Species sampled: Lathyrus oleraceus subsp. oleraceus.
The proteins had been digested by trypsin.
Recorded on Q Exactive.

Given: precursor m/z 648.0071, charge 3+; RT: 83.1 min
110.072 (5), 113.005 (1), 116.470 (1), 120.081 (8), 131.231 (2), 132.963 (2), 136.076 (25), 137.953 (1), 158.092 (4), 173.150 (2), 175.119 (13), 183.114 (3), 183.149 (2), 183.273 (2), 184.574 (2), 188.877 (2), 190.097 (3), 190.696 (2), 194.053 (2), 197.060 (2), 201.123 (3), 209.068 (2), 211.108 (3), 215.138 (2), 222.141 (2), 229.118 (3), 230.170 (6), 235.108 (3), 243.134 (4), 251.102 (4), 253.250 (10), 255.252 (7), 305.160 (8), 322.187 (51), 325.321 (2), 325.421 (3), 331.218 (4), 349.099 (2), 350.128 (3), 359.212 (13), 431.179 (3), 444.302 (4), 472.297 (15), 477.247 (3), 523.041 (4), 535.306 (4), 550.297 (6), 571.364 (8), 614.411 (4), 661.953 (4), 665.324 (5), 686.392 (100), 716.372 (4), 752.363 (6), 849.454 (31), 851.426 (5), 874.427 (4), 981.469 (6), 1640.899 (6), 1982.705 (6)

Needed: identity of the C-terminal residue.
R, arginine.

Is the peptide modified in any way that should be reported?
Yes - a TMT 6/10/11-plex tag on the N-terminus.

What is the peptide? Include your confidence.
  [TMT6plex]-ELVDYLEVSDLDFR (near certain)

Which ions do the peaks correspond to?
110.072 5 unknown
113.005 1 unknown
116.470 1 unknown
120.081 8 immonium F
131.231 2 unknown
132.963 2 unknown
136.076 25 immonium Y
137.953 1 unknown
158.092 4 y1-NH3
173.150 2 unknown
175.119 13 y1
183.114 3 unknown
183.149 2 unknown
183.273 2 unknown
184.574 2 unknown
188.877 2 unknown
190.097 3 unknown
190.696 2 unknown
194.053 2 unknown
197.060 2 unknown
201.123 3 internal EV-CO
209.068 2 unknown
211.108 3 internal EV-H2O
215.138 2 internal LE-CO
222.141 2 unknown
229.118 3 internal EV
230.170 6 cleaved tag
235.108 3 unknown
243.134 4 internal LE
251.102 4 unknown
253.250 10 unknown
255.252 7 unknown
305.160 8 y2-NH3
322.187 51 y2
325.321 2 unknown
325.421 3 unknown
331.218 4 a1
349.099 2 unknown
350.128 3 unknown
359.212 13 b1
431.179 3 internal EVSD
444.302 4 a2
472.297 15 b2
477.247 3 unknown
523.041 4 unknown
535.306 4 unknown
550.297 6 y4
571.364 8 b3
614.411 4 unknown
661.953 4 unknown
665.324 5 y5
686.392 100 b4
716.372 4 unknown
752.363 6 y6
849.454 31 b5
851.426 5 y7
874.427 4 unknown
981.469 6 unknown
1640.899 6 unknown
1982.705 6 unknown

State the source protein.
AP-1 complex subunit gamma (KIW84_023209, A0A9D4YCD8, Pisum sativum), residues 388 to 401.

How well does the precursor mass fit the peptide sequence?
The m/z should be 648.0051 in theory, so the error is +3.1 ppm.

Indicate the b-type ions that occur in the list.
b1, b2, b3, b4 and b5.